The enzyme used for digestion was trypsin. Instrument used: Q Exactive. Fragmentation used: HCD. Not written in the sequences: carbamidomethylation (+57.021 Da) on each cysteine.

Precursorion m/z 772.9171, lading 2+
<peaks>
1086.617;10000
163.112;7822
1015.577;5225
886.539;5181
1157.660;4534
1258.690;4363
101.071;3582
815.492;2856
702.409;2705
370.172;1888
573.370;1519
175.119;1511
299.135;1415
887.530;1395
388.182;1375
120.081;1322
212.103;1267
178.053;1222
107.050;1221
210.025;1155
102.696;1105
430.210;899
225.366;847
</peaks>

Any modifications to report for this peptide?
Modifications to report: none.

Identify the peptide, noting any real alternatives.
ASQTAAEALESVVLR
Match confidence: 99%

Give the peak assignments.
101.07 = Q immonium, 175.12 = y1, 370.17 = b4-H2O, 388.18 = b4, 573.37 = y5, 702.41 = y6, 815.49 = y7, 886.54 = y8, 1015.58 = y9, 1086.62 = y10, 1157.66 = y11, 1258.69 = y12